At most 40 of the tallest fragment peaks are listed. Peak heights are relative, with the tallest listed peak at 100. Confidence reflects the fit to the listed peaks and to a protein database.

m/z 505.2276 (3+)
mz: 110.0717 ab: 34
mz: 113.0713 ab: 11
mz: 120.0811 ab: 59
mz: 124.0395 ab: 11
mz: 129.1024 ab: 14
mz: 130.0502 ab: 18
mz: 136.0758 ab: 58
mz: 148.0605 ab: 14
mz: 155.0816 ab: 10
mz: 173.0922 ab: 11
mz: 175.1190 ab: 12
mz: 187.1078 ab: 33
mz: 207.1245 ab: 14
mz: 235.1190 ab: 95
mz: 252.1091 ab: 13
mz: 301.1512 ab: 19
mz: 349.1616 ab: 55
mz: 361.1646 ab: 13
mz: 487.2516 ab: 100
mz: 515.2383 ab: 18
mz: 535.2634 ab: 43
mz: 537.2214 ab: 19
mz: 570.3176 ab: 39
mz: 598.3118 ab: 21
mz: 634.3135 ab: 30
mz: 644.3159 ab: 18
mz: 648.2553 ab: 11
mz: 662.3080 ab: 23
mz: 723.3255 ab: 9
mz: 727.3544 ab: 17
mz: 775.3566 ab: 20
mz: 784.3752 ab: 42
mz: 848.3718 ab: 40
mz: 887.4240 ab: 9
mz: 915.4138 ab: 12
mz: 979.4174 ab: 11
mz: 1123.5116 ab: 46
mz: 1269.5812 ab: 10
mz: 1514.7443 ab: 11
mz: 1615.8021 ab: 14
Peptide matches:
* GM[Oxidation]RPGFEGMPHNPA [almost certain]
Modifications: oxidation on M2 | Chemical formula: C64H96N20O19S2 | Share of listed intensity explained: 45% | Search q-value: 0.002 | Protein: Ameloblastin (AMBN, Q9NP70) | Taxon: Homo sapiens | Measured neutral mass: 1512.661 Da | Order not fixed by the main ion series: G1-R3, P4-G5, P10-H11, P13-A14
Fragment matches:
110.0717 imm(H)
120.0811 imm(F)
187.1078 y2+
301.1512 y3+
349.1616 int(PHN)
361.1646 b3+
515.2383 b5+
535.2634 y5+
598.3118 b6-CH4SO+
634.3135 a6+
662.3080 b6+
723.3255 y7+
727.3544 b7-CH4SO+
784.3752 b8-CH4SO+
848.3718 b8+
915.4138 b9-CH4SO+
979.4174 b9+

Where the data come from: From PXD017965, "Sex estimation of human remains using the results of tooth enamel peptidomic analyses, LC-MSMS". Sampled organism(s): Homo sapiens. Enzyme field: none; sample not digested. Acquired on Q Exactive.